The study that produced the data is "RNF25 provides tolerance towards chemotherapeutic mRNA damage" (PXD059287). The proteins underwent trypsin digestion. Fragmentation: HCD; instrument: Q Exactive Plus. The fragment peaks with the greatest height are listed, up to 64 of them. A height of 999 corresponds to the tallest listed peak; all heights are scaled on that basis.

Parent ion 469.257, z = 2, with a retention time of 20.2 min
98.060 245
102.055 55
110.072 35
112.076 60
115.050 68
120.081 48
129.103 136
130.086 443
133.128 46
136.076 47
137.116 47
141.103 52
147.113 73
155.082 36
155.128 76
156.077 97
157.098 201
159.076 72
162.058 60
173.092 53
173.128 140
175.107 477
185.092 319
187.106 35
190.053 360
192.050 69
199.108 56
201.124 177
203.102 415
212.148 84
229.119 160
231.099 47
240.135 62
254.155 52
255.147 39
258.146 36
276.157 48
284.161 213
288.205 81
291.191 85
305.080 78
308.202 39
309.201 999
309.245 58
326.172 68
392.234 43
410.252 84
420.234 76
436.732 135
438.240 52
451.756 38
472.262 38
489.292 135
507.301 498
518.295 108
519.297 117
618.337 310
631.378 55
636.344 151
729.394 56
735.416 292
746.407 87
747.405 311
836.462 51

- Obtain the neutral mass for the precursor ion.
  Using (m/z − 1.00728) × 2, the mass is 936.499 Da.

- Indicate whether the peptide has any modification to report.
  Yes, as follows: a heavy SILAC label on K9.

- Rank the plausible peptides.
  TTVEPTPGK[Label:13C(6)15N(2)]
Conf.: confident, 99%

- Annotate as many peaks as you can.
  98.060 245 none
102.055 55 imm E
110.072 35 none
112.076 60 none
115.050 68 none
120.081 48 none
129.103 136 none
130.086 443 none
133.128 46 none
136.076 47 none
137.116 47 y1-18
141.103 52 none
147.113 73 none
155.082 36 int. PG
155.128 76 y1
156.077 97 none
157.098 201 none
159.076 72 none
162.058 60 none
173.092 53 none
173.128 140 int. TV-28
175.107 477 a2
185.092 319 b2-18
187.106 35 none
190.053 360 none
192.050 69 none
199.108 56 int. PT
201.124 177 int. TV
203.102 415 b2
212.148 84 y2
229.119 160 int. VE
231.099 47 none
240.135 62 none
254.155 52 y5^2
255.147 39 none
258.146 36 none
276.157 48 none
284.161 213 b3-18
288.205 81 none
291.191 85 y3-18
305.080 78 none
308.202 39 none
309.201 999 y3
309.245 58 none
326.172 68 int. VEP
392.234 43 y4-18
410.252 84 y4
420.234 76 none
436.732 135 none
438.240 52 none
451.756 38 none
472.262 38 none
489.292 135 y5-18
507.301 498 y5
518.295 108 none
519.297 117 none
618.337 310 y6-18
631.378 55 none
636.344 151 y6
729.394 56 none
735.416 292 y7
746.407 87 none
747.405 311 none
836.462 51 y8

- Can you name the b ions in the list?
  b2.

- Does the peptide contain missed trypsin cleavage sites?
  No site was missed.